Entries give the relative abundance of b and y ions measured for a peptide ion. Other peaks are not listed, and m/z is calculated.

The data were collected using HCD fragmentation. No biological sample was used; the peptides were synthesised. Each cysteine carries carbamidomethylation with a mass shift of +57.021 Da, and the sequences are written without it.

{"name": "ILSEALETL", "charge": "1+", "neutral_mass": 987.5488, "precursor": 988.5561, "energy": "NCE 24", "peak_list": [[875.4720, 0.04, "y8"], [857.4615, 0.53, "b8"], [762.3880, 0.16, "y7"], [756.4138, 1.00, "b7"], [675.3560, 0.08, "y6"], [627.3712, 0.60, "b6"], [546.3134, 0.12, "y5"], [514.2871, 0.74, "b5"], [475.2762, 0.08, "y4"], [443.2500, 0.06, "b4"], [362.1922, 0.03, "y3"], [314.2074, 0.02, "b3"], [233.1496, 0.03, "y2"], [227.1754, 0.02, "b2"]]}

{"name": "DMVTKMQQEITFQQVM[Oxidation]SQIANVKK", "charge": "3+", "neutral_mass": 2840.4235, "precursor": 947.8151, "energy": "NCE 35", "peak_list": [[1389.7518, 0.03, "y12"], [1305.6177, 0.05, "b11"], [1261.6932, 0.10, "y11"], [1204.5701, 0.09, "b10"], [1133.6348, 0.17, "y10"], [1091.4860, 0.22, "b9"], [1034.5663, 0.28, "y9"], [962.4434, 0.14, "b8"], [904.4395, 0.03, "b15(2+)"], [887.5309, 0.37, "y8"], [834.3848, 0.16, "b7"], [819.4376, 0.03, "y14(2+)"], [800.4988, 0.08, "y7"], [768.9138, 0.03, "y13(2+)"], [706.3262, 0.24, "b6"], [672.4403, 0.23, "y6"], [653.3125, 0.15, "b11(2+)"], [602.7887, 0.03, "b10(2+)"], [575.2858, 0.09, "b5"], [567.3210, 0.04, "y10(2+)"], [559.3562, 0.53, "y5"], [546.2466, 0.15, "b9(2+)"], [517.7868, 0.04, "y9(2+)"], [488.3191, 0.34, "y4"], [481.7253, 0.03, "b8(2+)"], [447.1908, 0.28, "b4"], [374.2762, 0.18, "y3"], [346.1431, 0.39, "b3"], [275.2078, 0.44, "y2"], [247.0747, 1.00, "b2"], [147.1128, 0.22, "y1"]]}

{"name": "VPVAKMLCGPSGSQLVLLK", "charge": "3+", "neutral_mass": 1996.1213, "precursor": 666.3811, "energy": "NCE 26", "peak_list": [[1258.6824, 0.10, "y12"], [1098.6517, 0.24, "y11"], [1041.6302, 0.24, "y10"], [956.5056, 0.17, "b9"], [949.5338, 0.76, "y18(2+)"], [944.5775, 0.17, "y9"], [901.0073, 1.00, "y17(2+)"], [899.4841, 0.07, "b8"], [869.4731, 0.10, "b17(2+)"], [857.5455, 0.28, "y8"], [851.4731, 0.83, "y16(2+)"], [815.9546, 0.10, "y15(2+)"], [812.9311, 0.03, "b16(2+)"], [800.5240, 0.10, "y7"], [763.3969, 0.10, "b15(2+)"], [739.4535, 0.07, "b7"], [713.4920, 0.07, "y6"], [706.8549, 0.07, "b14(2+)"], [642.8256, 0.03, "b13(2+)"], [629.8448, 0.10, "y12(2+)"], [585.4334, 0.07, "y5"], [549.8295, 0.24, "y11(2+)"], [521.3188, 0.41, "y10(2+)"], [478.7564, 0.07, "b9(2+)"], [472.3493, 0.03, "y4"], [450.2457, 0.07, "b8(2+)"], [400.7657, 0.07, "y7(2+)"], [373.2809, 0.14, "y3"], [296.1969, 0.07, "b3"], [260.1969, 0.14, "y2"], [197.1284, 0.34, "b2"], [147.1128, 0.17, "y1"]]}

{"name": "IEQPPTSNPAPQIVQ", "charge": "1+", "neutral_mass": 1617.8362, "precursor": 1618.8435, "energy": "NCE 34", "peak_list": [[1248.6583, 0.56, "y12"], [1151.6055, 0.04, "y11"], [1035.5105, 0.11, "b10"], [964.4734, 0.04, "b9"], [867.4207, 0.15, "b8"], [866.4730, 0.04, "y8"], [753.3777, 0.09, "b7"], [752.4301, 0.41, "y7"], [655.3774, 0.06, "y6"], [584.3402, 1.00, "y5"], [565.2980, 0.03, "b5"], [487.2875, 0.02, "y4"], [468.2453, 0.05, "b4"], [371.1925, 0.07, "b3"], [359.2289, 0.06, "y3"], [246.1448, 0.04, "y2"], [243.1339, 0.03, "b2"], [147.0764, 0.06, "y1"]]}

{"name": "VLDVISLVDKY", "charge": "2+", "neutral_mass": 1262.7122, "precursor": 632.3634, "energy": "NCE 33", "peak_list": [[1164.6511, 0.17, "y10"], [1051.5670, 0.85, "y9"], [936.5400, 0.20, "y8"], [837.4716, 0.50, "y7"], [740.4553, 0.02, "b7"], [724.3876, 0.50, "y6"], [637.3555, 0.13, "y5"], [627.3712, 0.12, "b6"], [540.3392, 0.04, "b5"], [524.2715, 0.19, "y4"], [427.2551, 0.22, "b4"], [425.2031, 0.26, "y3"], [328.1867, 1.00, "b3"], [310.1761, 0.22, "y2"], [213.1598, 0.53, "b2"], [182.0812, 0.11, "y1"]]}

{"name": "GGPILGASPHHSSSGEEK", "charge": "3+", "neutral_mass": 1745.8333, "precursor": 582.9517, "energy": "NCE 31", "peak_list": [[1094.4861, 0.05, "y10"], [997.4333, 0.03, "y9"], [860.3745, 0.11, "y8"], [816.9025, 0.02, "y16(2+)"], [768.3761, 0.13, "y15(2+)"], [723.3156, 0.08, "y7"], [711.8340, 0.85, "y14(2+)"], [655.2920, 1.00, "y13(2+)"], [636.2835, 0.05, "y6"], [626.7812, 0.10, "y12(2+)"], [591.2627, 0.09, "y11(2+)"], [549.2515, 0.03, "y5"], [547.7467, 0.27, "y10(2+)"], [499.2203, 0.08, "y9(2+)"], [462.2195, 0.02, "y4"], [438.2711, 0.08, "b5"], [430.6909, 0.03, "y8(2+)"], [325.1870, 0.20, "b4"], [276.1554, 0.10, "y2"], [212.1030, 0.25, "b3"], [147.1128, 0.13, "y1"]]}

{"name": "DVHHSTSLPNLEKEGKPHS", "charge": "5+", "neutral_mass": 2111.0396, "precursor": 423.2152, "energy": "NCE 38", "peak_list": [[911.4581, 0.05, "y8"], [877.4163, 0.06, "b8"], [782.4155, 0.12, "y7"], [764.3322, 0.26, "b7"], [654.3206, 0.25, "y6"], [618.3226, 0.10, "y11(2+)"], [576.2525, 0.16, "b5"], [569.7962, 0.06, "y10(2+)"], [525.2780, 0.28, "y5"], [512.7747, 0.12, "y9(2+)"], [489.2205, 0.30, "b4"], [468.2565, 0.06, "y4"], [456.2327, 0.09, "y8(2+)"], [439.2118, 0.07, "b8(2+)"], [412.5508, 0.03, "y11(3+)"], [391.7114, 0.13, "y7(2+)"], [382.6697, 0.18, "b7(2+)"], [352.1616, 0.39, "b3"], [340.1616, 1.00, "y3"], [339.1537, 0.12, "b6(2+)"], [288.6299, 0.05, "b5(2+)"], [263.1426, 0.07, "y5(2+)"], [245.1139, 0.02, "b4(2+)"], [243.1088, 0.37, "y2"], [215.1026, 0.08, "b2"], [106.0499, 0.16, "y1"]]}

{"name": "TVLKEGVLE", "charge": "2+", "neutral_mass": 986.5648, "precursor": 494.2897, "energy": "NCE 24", "peak_list": [[886.5244, 0.02, "y8"], [840.5189, 0.16, "b8"], [787.4560, 1.00, "y7"], [727.4349, 0.22, "b7"], [674.3719, 0.12, "y6"], [571.3450, 0.01, "b5"], [546.2770, 0.02, "y5"], [443.7658, 0.02, "y8(2+)"], [420.7631, 0.02, "b8(2+)"], [394.2316, 0.02, "y7(2+)"], [364.2211, 0.01, "b7(2+)"], [314.2074, 0.03, "b3"], [261.1445, 0.15, "y2"], [201.1234, 0.38, "b2"], [148.0604, 0.21, "y1"]]}

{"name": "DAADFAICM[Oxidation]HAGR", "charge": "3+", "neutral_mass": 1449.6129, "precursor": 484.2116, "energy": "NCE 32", "peak_list": [[931.4236, 0.12, "y8"], [860.3865, 0.21, "y7"], [747.3025, 0.50, "y6"], [632.7817, 0.15, "y11(2+)"], [597.2631, 0.20, "y10(2+)"], [587.2719, 0.17, "y5"], [539.7497, 0.31, "y9(2+)"], [520.2038, 0.13, "b5"], [466.2155, 0.44, "y8(2+)"], [440.2365, 0.24, "y4"], [430.6969, 0.37, "y7(2+)"], [374.1549, 0.26, "y6(2+)"], [373.1354, 0.07, "b4"], [303.1775, 0.17, "y3"], [294.1396, 0.02, "y5(2+)"], [258.1085, 0.16, "b3"], [232.1404, 0.14, "y2"], [220.6219, 0.02, "y4(2+)"], [187.0713, 1.00, "b2"], [175.1190, 0.08, "y1"]]}

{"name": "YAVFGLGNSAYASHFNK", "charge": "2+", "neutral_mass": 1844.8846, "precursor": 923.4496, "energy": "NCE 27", "peak_list": [[1611.7914, 0.03, "y15"], [1585.7434, 0.06, "b15"], [1512.7230, 0.32, "y14"], [1438.6750, 0.04, "b14"], [1365.6545, 0.64, "y13"], [1308.6332, 0.24, "y12"], [1214.5841, 0.04, "b12"], [1195.5491, 1.00, "y11"], [1143.5470, 0.05, "b11"], [1138.5276, 0.28, "y10"], [1024.4846, 0.25, "y9"], [980.4836, 0.04, "b10"], [937.4526, 0.19, "y8"], [909.4465, 0.05, "b9"], [866.4155, 0.24, "y7"], [850.3968, 0.01, "b16(2+)"], [841.9179, 0.12, "y16(2+)"], [822.4145, 0.03, "b8"], [806.3994, 0.47, "y15(2+)"], [793.3754, 0.01, "b15(2+)"], [756.8651, 0.98, "y14(2+)"], [708.3715, 0.05, "b7"], [703.3522, 0.23, "y6"], [683.3309, 0.25, "y13(2+)"], [654.8202, 0.06, "y12(2+)"], [651.3501, 0.13, "b6"], [632.3151, 0.23, "y5"], [598.2782, 0.05, "y11(2+)"], [545.2831, 0.16, "y4"], [538.2660, 0.12, "b5"], [481.2445, 0.08, "b4"], [408.2242, 0.14, "y3"], [334.1761, 0.48, "b3"], [261.1557, 0.12, "y2"], [235.1077, 0.51, "b2"], [147.1128, 0.02, "y1"]]}

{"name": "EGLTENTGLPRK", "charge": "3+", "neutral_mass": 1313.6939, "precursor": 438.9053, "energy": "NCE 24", "peak_list": [[785.4628, 0.06, "y7"], [671.4199, 0.05, "y6"], [593.3329, 0.06, "y11(2+)"], [570.3722, 0.12, "y5"], [564.8222, 0.10, "y10(2+)"], [513.3508, 0.02, "y4"], [508.2802, 1.00, "y9(2+)"], [457.7563, 0.46, "y8(2+)"], [400.2667, 0.19, "y3"], [393.2350, 0.25, "y7(2+)"], [336.2136, 0.04, "y6(2+)"], [285.6897, 0.01, "y5(2+)"], [200.6370, 0.02, "y3(2+)"], [187.0713, 0.03, "b2"], [147.1128, 0.02, "y1"]]}

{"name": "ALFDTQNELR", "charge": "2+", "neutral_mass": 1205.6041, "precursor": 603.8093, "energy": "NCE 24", "peak_list": [[1032.4996, 0.02, "b9"], [1022.4902, 1.00, "y8"], [919.4156, 0.03, "b8"], [875.4218, 0.69, "y7"], [760.3948, 0.37, "y6"], [676.3301, 0.03, "b6"], [659.3471, 0.20, "y5"], [568.2908, 0.11, "y9(2+)"], [548.2715, 0.04, "b5"], [531.2885, 0.16, "y4"], [511.7487, 0.79, "y8(2+)"], [447.2238, 0.07, "b4"], [417.2456, 0.06, "y3"], [380.7010, 0.07, "y6(2+)"], [332.1969, 0.12, "b3"], [288.2030, 0.10, "y2"], [185.1284, 0.47, "b2"], [175.1190, 0.07, "y1"]]}

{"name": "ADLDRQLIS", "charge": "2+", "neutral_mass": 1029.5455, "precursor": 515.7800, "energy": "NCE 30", "peak_list": [[959.5156, 0.02, "y8"], [925.5101, 0.09, "b8"], [844.4887, 0.10, "y7"], [812.4261, 1.00, "b7"], [731.4046, 0.09, "y6"], [699.3420, 0.33, "b6"], [616.3777, 0.02, "y5"], [571.2834, 0.05, "b5"], [463.2587, 0.02, "b8(2+)"], [406.7167, 0.21, "b7(2+)"], [350.1747, 0.14, "b6(2+)"], [300.1554, 0.02, "b3"], [219.1339, 0.14, "y2"], [187.0713, 0.09, "b2"], [106.0499, 0.08, "y1"]]}